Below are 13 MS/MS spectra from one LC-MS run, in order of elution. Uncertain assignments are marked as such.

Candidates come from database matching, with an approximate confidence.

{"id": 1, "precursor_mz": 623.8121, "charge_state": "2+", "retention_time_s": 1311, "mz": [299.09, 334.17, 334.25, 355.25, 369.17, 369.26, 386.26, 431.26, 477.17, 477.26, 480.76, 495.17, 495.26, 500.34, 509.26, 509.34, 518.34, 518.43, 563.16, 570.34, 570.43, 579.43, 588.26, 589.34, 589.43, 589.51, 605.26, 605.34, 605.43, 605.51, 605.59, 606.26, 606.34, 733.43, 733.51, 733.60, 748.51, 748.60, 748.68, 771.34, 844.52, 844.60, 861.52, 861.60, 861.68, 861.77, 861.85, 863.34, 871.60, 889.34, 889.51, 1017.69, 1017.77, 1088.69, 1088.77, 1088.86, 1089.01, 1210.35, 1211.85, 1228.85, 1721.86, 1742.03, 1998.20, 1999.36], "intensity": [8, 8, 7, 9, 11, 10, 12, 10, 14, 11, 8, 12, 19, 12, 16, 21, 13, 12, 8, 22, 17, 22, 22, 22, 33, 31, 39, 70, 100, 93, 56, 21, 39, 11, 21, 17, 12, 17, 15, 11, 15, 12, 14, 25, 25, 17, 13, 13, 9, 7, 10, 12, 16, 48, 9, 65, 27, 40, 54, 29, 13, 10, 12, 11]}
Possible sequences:
#1 SAAGVQYGHQTK, 0.90
Intensity explained: 16%; Bond coverage: 6 of 11; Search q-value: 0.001; Protein match: Small ribosomal subunit protein uS2 (rpsB, A0AAE2JTD0)
Peaks accounted for: y5 (570.34) | y6 (733.51) | y7 (861.60) | y7++ (431.26) | y9 (1017.77) | y9++ (509.34) | y10 (1088.86) | b5 (386.26) | b9 (871.60) | y7-NH3 (844.52) | b10++ or y9-H2O++ (500.34)

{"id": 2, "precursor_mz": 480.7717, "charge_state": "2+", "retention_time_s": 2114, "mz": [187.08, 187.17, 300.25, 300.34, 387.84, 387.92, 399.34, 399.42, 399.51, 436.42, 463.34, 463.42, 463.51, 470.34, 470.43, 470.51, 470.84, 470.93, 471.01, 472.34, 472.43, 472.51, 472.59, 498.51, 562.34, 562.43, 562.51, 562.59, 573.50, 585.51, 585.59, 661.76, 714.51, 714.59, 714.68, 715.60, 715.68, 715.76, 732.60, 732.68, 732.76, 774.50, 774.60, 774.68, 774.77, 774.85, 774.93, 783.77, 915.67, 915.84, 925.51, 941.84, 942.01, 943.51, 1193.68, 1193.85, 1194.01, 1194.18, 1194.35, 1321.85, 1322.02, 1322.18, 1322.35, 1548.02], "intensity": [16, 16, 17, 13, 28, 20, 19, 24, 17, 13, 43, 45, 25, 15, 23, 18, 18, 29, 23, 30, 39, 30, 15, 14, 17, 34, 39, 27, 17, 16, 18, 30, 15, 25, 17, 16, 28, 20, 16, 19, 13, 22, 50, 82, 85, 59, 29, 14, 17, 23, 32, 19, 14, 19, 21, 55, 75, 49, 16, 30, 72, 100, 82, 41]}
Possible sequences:
#1 SVIVVSNDK, 0.75
Peaks accounted for: y4 (463.42) | y5 (562.51) | y6 (661.76) | y7 (774.77) | y7++ (387.84) | b2 (187.17) | b3 (300.25) | b4 (399.42) | b5 (498.51) | b6 (585.59) | a5 (470.51)

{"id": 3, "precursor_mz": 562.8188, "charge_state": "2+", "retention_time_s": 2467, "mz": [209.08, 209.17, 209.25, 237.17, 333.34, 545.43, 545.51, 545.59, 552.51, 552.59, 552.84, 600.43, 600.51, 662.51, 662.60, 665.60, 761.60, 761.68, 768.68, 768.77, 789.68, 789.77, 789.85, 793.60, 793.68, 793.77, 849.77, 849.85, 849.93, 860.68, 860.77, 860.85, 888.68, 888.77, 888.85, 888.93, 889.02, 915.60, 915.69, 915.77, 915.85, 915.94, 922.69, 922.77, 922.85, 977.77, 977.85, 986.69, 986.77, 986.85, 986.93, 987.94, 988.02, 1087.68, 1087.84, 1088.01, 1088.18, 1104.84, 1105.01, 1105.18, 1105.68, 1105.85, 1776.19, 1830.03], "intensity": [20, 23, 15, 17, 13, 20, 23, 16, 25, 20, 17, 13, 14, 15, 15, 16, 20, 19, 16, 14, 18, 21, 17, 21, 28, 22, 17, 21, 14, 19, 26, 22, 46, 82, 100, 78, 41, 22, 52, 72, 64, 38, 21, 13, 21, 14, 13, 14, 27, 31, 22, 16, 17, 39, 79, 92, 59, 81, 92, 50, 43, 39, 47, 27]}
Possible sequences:
#1 HVVIVVSDEK, 0.45
Peaks accounted for: y7 (789.77) | y8 (888.85) | b2 (237.17) | b8 (849.85) | a2 (209.25)

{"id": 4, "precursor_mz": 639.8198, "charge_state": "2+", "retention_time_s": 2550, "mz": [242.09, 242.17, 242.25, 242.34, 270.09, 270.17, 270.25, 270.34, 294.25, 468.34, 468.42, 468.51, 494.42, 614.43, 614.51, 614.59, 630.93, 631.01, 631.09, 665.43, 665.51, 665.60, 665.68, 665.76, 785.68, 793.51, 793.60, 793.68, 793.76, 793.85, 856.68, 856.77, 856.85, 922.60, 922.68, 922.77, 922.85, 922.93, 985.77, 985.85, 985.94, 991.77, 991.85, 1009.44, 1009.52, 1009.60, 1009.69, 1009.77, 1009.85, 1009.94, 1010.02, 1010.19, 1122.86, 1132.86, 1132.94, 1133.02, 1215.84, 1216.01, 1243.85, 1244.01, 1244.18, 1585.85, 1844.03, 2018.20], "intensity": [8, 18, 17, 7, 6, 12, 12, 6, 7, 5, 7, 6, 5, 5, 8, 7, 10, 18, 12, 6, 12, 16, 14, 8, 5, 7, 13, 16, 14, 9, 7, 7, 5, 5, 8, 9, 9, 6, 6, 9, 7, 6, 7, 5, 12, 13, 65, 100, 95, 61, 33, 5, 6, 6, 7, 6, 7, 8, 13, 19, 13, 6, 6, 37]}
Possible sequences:
#1 (cam)-VLSEQGNAEFK, 0.40
Peaks accounted for: y2 (294.25) | y4 (494.42) | y6 (665.60) | y7 (793.68) | y8 (922.77) | y9 (1009.77) | y10 (1122.86) | b2 (270.17) | b5 (614.51) | b7 (785.68) | b8 (856.77) | b9 (985.85) | b10 (1132.94) | y9-H2O (991.85) | b4-H2O (468.42) | a2 (242.25) | parent-H2O++ (631.01)

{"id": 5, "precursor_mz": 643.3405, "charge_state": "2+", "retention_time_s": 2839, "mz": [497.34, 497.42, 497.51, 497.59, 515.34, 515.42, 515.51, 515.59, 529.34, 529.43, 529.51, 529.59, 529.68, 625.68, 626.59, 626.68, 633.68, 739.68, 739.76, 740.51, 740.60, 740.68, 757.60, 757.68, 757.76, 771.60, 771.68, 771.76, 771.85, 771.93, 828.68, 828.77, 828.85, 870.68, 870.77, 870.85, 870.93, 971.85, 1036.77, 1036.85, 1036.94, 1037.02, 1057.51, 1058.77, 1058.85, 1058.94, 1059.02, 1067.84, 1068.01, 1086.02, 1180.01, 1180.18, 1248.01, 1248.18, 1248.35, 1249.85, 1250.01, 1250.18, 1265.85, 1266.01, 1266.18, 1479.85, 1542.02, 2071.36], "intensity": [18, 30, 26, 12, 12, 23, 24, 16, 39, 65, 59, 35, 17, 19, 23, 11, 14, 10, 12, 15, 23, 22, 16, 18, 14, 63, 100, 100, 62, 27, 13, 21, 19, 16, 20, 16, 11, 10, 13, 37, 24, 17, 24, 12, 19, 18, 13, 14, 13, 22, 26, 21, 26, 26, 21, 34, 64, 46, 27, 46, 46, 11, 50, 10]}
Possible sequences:
#1 VTNTVEIPQER, 0.85
Intensity explained: 19%; Bond coverage: 4 of 10; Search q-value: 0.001; Protein match: ribose-phosphate diphosphokinase (prs, A0AAE2EI75)
Peaks accounted for: y4 (529.43) | y6 (771.68) | y7 (870.77) | y8 (971.85) | b5 (515.51) | b7 (757.68) | y9-H2O (1067.84) | b5-H2O (497.42) | b6-H2O (626.59) | b7-H2O (739.68) | b7-NH3 (740.60)

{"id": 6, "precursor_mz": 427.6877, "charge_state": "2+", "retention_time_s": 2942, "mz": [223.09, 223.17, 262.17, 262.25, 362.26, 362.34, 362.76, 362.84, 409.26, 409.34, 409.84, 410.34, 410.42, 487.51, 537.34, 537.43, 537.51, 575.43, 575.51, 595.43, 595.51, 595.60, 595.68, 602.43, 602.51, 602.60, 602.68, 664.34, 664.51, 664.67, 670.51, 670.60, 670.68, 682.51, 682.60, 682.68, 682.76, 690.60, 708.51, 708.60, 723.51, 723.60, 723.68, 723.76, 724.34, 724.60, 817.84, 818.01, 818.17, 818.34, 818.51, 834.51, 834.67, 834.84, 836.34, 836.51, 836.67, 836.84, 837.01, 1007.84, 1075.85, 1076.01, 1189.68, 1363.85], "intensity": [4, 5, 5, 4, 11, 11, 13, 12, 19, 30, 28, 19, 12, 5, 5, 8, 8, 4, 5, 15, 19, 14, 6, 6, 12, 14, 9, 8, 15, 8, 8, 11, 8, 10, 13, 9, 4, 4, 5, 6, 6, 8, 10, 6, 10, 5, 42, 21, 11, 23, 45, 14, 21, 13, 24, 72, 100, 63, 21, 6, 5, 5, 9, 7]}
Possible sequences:
#1 DGSWFDK, 0.85
Intensity explained: 10%; Bond coverage: 5 of 6; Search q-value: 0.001; Protein match: Ribonucleoside-diphosphate reductase (TS59_0936, A0AAE2EI24)
Peaks accounted for: y2 (262.17) | y3 (409.34) | y4 (595.51) | y5 (682.60) | b6 (708.60) | y5-H2O (664.51) | b5-H2O (575.51) | b6-H2O (690.60)

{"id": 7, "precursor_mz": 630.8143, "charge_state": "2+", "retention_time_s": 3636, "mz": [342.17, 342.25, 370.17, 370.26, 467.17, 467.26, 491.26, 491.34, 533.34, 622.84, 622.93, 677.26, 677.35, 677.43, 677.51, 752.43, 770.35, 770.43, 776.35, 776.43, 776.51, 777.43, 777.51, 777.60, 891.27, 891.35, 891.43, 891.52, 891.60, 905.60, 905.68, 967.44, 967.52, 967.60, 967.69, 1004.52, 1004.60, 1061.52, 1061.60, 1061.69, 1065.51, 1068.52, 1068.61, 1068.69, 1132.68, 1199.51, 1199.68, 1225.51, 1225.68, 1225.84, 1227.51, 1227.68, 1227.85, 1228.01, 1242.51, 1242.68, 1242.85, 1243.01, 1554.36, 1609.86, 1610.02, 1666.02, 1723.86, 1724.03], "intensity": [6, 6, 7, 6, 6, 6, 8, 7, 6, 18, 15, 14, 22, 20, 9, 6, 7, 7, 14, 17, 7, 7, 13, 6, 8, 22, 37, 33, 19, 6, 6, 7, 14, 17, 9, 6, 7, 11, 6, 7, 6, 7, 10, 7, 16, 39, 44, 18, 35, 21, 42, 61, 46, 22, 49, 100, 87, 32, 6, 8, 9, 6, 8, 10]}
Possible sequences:
#1 AGAGLDVWNTEK, 0.90
Intensity explained: 15%; Bond coverage: 7 of 11; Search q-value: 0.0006; Protein match: NAD binding domain of 6-phosphogluconate dehydrogenase family protein (TS59_0034, A0AAE2JTF9)
Peaks accounted for: y4 (491.26) | y5 (677.35) | y6 (776.43) | y7 (891.43) | y8 (1004.60) | y9 (1061.52) | y10 (1132.68) | b5 (370.17) | b8 (770.35) | b6-H2O (467.26) | b8-H2O (752.43) | b10-H2O (967.60) | a5 (342.25)

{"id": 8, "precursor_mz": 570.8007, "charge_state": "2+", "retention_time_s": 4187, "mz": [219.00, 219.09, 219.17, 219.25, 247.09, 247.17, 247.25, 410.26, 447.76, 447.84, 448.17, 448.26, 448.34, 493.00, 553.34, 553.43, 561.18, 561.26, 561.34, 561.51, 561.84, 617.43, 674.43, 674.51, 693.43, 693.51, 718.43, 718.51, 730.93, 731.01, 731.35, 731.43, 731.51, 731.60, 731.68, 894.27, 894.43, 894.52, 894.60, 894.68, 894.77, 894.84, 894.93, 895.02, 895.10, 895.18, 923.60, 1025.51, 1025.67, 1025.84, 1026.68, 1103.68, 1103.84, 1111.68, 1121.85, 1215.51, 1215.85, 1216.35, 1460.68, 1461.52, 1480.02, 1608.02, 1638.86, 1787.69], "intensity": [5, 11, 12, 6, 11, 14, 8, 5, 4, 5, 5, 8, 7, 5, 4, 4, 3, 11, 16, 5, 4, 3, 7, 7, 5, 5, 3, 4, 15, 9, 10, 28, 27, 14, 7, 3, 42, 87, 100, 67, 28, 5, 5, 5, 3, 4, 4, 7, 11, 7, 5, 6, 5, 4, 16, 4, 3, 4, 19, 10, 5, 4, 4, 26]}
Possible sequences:
#1 FVYGLIDDAK, 0.90
Intensity explained: 26%; Bond coverage: 6 of 9; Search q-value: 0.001; Protein match: NADP-dependent glyceraldehyde-3-phosphate dehydrogenase (gapN, A0AAE2EJ73)
Peaks accounted for: y4 (448.26) | y5 (561.34) | y6 (674.43) | y7 (731.43) | y8 (894.60) | y8++ (447.84) | b2 (247.17) | b3 (410.26) | b6 (693.51) | b8 (923.60) | a2 (219.17) | parent-H2O++ (561.84)

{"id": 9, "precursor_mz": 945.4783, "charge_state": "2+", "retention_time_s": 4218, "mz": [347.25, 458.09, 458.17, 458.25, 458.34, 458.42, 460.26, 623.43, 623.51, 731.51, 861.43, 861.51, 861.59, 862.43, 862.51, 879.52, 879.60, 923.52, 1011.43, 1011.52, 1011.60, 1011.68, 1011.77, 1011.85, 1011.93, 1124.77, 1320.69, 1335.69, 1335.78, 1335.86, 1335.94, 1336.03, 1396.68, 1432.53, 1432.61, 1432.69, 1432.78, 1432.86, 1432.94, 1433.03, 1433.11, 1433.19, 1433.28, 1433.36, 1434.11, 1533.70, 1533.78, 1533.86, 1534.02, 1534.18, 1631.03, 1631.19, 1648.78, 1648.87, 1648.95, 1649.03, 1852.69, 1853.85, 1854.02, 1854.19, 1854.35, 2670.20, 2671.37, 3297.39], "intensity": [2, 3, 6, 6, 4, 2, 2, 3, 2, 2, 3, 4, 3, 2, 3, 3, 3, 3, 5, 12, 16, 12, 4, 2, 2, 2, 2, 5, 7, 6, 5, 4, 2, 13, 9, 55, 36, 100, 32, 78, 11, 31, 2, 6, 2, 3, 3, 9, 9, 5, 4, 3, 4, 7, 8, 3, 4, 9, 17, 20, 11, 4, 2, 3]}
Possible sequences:
#1 LQDTPPNIATSEYLAEK, 0.90
Intensity explained: 26%; Bond coverage: 9 of 16; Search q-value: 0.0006
Peaks accounted for: y3 (347.25) | y4 (460.26) | y5 (623.43) | y9 (1011.60) | y10 (1124.77) | y12 (1335.78) | y13 (1432.86) | y14 (1534.02) | y15 (1648.95) | b4 (458.25) | b8 (879.60) | y8-NH3 (923.52) | y15-H2O (1631.03) | b8-H2O (861.51)

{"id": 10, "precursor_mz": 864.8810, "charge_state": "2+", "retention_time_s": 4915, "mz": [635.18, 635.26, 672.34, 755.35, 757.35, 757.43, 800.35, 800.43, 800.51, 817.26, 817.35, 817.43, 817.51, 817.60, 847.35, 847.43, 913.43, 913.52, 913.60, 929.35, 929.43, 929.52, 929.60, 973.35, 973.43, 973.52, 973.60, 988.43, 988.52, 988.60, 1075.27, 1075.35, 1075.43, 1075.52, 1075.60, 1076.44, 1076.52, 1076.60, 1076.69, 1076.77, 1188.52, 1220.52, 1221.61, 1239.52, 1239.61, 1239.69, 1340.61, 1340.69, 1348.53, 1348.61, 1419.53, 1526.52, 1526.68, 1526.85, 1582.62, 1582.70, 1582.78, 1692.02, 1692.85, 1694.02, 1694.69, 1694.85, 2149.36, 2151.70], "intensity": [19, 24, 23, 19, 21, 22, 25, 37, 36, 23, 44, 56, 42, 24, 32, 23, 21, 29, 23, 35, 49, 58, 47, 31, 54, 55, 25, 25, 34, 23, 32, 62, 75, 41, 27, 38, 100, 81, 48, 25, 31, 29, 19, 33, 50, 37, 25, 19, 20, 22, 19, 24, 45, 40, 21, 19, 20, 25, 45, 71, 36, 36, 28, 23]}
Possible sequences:
#1 SDWTYFEQYQAYK, 0.99
Intensity explained: 21%; Bond coverage: 11 of 12; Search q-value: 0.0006; Protein match: Metallopeptidase M24 family protein (TS59_0394, A0AAE2EJD3)
Peaks accounted for: y5 (672.34) | y6 (800.51) | y7 (929.52) | y8 (1076.52) | y9 (1239.61) | y10 (1340.61) | y11 (1526.68) | b9 (1220.52) | b10 (1348.61) | b11 (1419.53) | b12 (1582.62) | b5-H2O (635.26) | b9 13C (1221.61)

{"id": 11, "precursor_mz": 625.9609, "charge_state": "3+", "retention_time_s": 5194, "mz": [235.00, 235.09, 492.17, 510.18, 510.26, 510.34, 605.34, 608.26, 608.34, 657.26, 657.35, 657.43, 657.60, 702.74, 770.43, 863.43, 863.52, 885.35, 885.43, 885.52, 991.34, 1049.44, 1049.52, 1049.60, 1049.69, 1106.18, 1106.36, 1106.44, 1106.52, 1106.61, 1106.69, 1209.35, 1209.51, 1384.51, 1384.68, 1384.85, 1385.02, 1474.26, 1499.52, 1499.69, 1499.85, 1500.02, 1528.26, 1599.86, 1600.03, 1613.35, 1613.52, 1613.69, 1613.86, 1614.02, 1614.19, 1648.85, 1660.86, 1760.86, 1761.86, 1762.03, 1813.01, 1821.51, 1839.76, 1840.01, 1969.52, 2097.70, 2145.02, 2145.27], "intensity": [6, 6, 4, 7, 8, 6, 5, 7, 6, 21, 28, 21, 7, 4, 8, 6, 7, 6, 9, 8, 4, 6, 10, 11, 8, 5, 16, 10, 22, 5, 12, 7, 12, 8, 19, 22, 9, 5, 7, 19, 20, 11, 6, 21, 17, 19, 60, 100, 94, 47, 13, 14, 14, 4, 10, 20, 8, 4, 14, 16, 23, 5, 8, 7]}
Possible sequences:
#1 N(deam)FNDIKEEDIFEAYK, 0.70
#2 NFN(deam)DIKEEDIFEAYK, 0.25
The peaks do not settle the modification site.
Protein match: Translation initiation factor IF-2 (infB, Q6MTQ0)
Peaks accounted for, taking the likeliest candidate: y4 (510.26) | y5 (657.35) | y6 (770.43) | y7 (885.43) | y11 (1384.85) | y12 (1499.85) | y13 (1613.69) | y14 (1760.86) | b4 (492.17) | b5 (605.34) | b8 (991.34) | b9 (1106.52) | a2 (235.00)

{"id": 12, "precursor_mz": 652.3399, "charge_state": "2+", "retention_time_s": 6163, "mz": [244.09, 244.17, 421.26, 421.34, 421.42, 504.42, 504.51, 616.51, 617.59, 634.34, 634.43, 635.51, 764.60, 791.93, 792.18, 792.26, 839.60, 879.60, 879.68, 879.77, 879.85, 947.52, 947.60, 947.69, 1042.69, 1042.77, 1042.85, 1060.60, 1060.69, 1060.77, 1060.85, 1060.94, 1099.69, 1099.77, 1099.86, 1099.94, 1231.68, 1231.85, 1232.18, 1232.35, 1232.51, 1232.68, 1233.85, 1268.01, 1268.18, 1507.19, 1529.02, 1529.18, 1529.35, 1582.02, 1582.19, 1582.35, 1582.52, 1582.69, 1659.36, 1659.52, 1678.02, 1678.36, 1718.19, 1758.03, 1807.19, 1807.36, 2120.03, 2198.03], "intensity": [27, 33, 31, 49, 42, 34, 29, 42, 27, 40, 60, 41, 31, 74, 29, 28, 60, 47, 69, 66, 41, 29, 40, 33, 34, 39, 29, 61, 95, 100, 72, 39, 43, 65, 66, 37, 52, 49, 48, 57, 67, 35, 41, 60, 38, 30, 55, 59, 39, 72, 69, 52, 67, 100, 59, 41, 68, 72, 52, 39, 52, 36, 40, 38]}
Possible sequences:
#1 GFGYDFIFIPK, 0.90
Intensity explained: 13%; Bond coverage: 7 of 10; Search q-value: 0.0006; Protein match: dITP/XTP pyrophosphatase (MSC_0616, Q6MT00)
Peaks accounted for: y4 (504.42) | y6 (764.60) | y7 (879.68) | y8 (1042.77) | y9 (1099.86) | b8 (947.60) | b9 (1060.77) | y2 or b3-H2O (244.17)

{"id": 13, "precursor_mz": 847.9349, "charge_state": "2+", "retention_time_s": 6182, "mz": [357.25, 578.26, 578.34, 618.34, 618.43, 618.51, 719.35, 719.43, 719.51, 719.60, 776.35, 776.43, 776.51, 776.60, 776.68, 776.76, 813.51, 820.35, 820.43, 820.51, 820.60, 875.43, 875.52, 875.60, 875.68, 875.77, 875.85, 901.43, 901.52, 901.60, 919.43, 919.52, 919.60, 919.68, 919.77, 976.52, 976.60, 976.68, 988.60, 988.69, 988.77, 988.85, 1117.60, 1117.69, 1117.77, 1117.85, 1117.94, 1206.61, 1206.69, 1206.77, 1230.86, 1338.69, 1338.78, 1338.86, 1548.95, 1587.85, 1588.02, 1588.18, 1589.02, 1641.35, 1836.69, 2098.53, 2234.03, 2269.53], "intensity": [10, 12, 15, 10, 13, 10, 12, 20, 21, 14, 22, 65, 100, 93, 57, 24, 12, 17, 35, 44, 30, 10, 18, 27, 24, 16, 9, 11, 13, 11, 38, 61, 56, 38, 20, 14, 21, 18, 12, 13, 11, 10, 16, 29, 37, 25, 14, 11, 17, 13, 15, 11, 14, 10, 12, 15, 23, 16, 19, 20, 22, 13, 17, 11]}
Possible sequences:
#1 N(deam)GQ(deam)YIELVGTFNPLK, 0.85
Intensity explained: 30%; Bond coverage: 9 of 14; Protein match: Small ribosomal subunit protein bS16 (rpsP, P62233)
Peaks accounted for: y3 (357.25) | y5 (618.43) | y6 (719.51) | y7 (776.51) | y8 (875.60) | y9 (988.69) | y10 (1117.77) | y11 (1230.86) | b5 (578.34) | b7 (820.51) | b8 (919.52) | b9 (976.60) | b12 (1338.78) | b14 (1548.95) | b8-H2O (901.52) | b11-H2O (1206.69)

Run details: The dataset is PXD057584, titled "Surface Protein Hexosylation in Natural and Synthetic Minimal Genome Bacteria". Organisms in this study: Mycoplasmoides genitalium G37 and Mycoplasma mycoides subsp. capri str. GM12. Recorded for this sample: strain: JCVI-Syn3A; material: membrane-enriched cell fraction; genotype: synthetic minimal genome; medium: SP4 medium with 3 mg/mL maltose; time: stationary phase; extract: trypsin/Lys-C digest, C18 cleanup. Peptides were generated by digestion with trypsin. Spectra were acquired on LTQ Orbitrap Velos Pro. Expect fragment mass errors of up to 0.5 m/z.